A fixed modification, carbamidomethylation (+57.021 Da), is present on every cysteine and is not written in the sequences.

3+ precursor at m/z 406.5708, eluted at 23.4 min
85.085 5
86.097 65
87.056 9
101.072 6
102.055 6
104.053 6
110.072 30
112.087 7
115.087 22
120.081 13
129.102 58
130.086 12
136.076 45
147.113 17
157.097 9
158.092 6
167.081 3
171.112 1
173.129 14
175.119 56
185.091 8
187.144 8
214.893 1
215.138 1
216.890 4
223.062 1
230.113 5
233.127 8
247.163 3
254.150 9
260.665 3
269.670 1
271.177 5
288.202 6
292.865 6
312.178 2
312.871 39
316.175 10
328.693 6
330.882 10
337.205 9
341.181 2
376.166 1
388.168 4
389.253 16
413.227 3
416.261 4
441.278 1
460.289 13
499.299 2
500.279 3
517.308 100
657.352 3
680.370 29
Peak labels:
ion	m/z
immonium L/I	86.097
immonium R-NH3	112.087
b2^2	129.102
immonium Y	136.076
int PS-CO	157.097
y1-NH3	158.092
int PS-H2O	167.081
y1	175.119
int PS	185.091
int TI-CO	187.144
int TI	215.138
int GAT	230.113
b5-H2O^2	260.665
b5^2	269.670
y2-NH3	271.177
y2	288.202
y3	389.253
b4	441.278
y4	460.289
y5-H2O	499.299
y5-NH3	500.279
y5	517.308
y6	680.370
Possible identities:
  KKPSPYGATIR (0.99)
Modified residues: none; Formula: C55H92N16O15; Theoretical neutral mass: 1216.6928 Da; Matched intensity: 63%; Backbone bonds with an ion: 8 of 10; Protein's organism: Arabidopsis thaliana; Observed mass: 1216.691 Da; Order not shown by the fragments: P3-S4

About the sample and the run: In terms of species, the sample is from Arabidopsis thaliana. Conditions of this sample: strain: Col-0; material: roots; treatment: naphthyl acetic acid; dose: 5 µM; time: 3 days after treatment (17 days growth); medium: 0.3x Murashige and Skoog, 1% sucrose, liquid; extract: anti-GFP co-immunoprecipitation of crosslinked microsomes. The peptides result from digestion with trypsin. Mass spectrometer: Q Exactive.